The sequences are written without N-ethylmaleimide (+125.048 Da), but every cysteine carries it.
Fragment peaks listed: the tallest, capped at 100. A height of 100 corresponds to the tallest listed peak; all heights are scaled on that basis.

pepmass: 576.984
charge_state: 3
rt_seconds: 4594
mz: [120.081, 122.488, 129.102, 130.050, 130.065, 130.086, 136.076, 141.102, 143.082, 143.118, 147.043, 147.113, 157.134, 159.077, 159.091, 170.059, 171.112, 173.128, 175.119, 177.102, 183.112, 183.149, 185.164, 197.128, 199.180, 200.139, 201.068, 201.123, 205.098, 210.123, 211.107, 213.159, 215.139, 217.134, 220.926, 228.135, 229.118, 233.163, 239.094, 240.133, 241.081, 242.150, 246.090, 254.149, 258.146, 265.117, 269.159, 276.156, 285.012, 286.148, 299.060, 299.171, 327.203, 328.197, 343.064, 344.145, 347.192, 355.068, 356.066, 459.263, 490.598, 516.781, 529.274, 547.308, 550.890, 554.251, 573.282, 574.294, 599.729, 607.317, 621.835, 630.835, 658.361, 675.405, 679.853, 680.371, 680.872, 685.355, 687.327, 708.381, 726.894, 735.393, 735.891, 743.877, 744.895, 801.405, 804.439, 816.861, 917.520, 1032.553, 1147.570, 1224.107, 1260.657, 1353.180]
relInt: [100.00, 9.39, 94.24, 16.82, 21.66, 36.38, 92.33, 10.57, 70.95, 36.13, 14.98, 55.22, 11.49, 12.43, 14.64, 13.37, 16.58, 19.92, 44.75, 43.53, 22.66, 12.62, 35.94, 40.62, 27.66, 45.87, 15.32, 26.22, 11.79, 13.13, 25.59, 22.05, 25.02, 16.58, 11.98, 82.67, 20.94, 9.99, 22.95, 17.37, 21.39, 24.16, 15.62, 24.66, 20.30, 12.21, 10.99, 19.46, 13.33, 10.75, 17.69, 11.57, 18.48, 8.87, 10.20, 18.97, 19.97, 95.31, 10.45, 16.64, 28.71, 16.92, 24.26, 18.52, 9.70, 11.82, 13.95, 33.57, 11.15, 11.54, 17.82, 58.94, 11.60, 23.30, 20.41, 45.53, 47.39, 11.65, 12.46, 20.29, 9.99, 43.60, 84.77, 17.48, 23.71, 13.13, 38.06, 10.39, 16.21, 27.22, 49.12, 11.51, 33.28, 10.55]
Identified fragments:
ion	m/z
y1-H2O	129.102
y1-NH3	130.086
b2	143.082
y1	147.113
b3	242.150
y2-H2O	258.146
y2	276.156
internal AVQ	299.171
internal VQV	327.203
internal LDD	344.145
y3	347.192
y8++	459.263
y9++	516.781
y5	547.308
y10++	574.294
y11-H2O++	621.835
y11++	630.835
y6	675.405
y12++	680.371
y12++ isotope	680.872
y13-H2O++	735.393
y13-NH3++	735.891
y7	804.439
y8	917.520
y9	1032.553
y10	1147.570
y11	1260.657
Top hit: AAVQVLDDIEKSLAEK - 99%
Chemical formula: C75H129N19O27; Calculated monoisotopic mass: 1727.9305 Da; Share of listed intensity explained: 39%; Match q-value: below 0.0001; Protein match: Methylmalonyl-CoA mutase, mitochondrial (Mmut, D3ZKG1); Location: 814-829; Organism: Rattus norvegicus; Precursor neutral mass: 1727.930 Da

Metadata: Species of origin: Rattus norvegicus. Sample details: material: cardiac mitochondria; treatment: ex vivo ischemia-reperfusion; medium: hyperglycemic Krebs-Henseleit buffer. Protease used: trypsin. The instrument used was Q Exactive HF.